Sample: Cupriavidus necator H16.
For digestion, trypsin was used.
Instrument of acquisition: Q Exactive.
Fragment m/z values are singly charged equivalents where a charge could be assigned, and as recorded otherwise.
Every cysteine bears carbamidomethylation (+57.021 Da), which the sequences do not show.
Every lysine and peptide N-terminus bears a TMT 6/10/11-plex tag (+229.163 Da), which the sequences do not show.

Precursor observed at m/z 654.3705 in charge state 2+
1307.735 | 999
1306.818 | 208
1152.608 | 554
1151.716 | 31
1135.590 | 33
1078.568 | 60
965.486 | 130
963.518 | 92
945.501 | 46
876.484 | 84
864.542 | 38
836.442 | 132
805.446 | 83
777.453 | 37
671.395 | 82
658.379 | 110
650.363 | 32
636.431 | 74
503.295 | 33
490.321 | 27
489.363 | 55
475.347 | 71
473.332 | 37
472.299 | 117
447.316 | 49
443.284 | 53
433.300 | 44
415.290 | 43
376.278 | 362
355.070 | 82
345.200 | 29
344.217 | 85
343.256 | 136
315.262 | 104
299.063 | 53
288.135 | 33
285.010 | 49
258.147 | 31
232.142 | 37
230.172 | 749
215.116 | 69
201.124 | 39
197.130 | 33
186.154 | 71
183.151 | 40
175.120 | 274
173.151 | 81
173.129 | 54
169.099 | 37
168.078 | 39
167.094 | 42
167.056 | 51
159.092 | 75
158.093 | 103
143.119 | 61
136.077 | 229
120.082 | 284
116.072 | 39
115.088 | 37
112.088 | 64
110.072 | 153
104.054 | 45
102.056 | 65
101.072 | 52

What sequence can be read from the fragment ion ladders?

The neutral mass is 1306.726 Da for the 2+ precursor at m/z 654.3705.

y series, C-terminal end first, starting from the mass of water plus a proton (19.018):
y1 175.120: +156.102 = R
y2 232.142: +57.022 = G
y? 503.295: +271.153 = a stretch of undetermined residues
y? 650.363: +147.068 = F
y? 836.442: +186.079 = W
y? 965.486: +129.044 = E
What is left from the last y ion to MH+: 342.25 = L/I with the terminal +229.16

Reading from the N-terminal end, the b series starts at a proton (1.007):
b1 343.256: +342.249 = L/I with the terminal +229.16
b2 472.299: +129.043 = E
b3 658.379: +186.080 = W
b4 805.446: +147.067 = F
b5 876.484: +71.038 = A
b6 963.518: +87.034 = S
End of the b ladder to MH+ - H2O: 326.21 = a stretch of undetermined residues

b 963.518 plus y 232.142 differs from the neutral mass plus two protons by 113.08 = L/I

matched_peptide = IEWFASLGR; calculated_mass = 1306.724 Da. Telling L from I takes more than these masses.

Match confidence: high, 99%
Peak annotations: E immonium 102.056, R-NH3 immonium 112.088, F immonium 120.082, y1-NH3 158.093, W immonium 159.092, y1 175.120, y2-NH3 215.116, cleaved tag 230.172, y2 232.142, internal-SLG 258.147, a1 315.262, b1 343.256, b2 472.299, y5 503.295, y6 650.363, b3 658.379, a4 777.453, b4 805.446, y7 836.442, b5 876.484, b6-H2O 945.501, b6 963.518, y8 965.486, parent 1307.735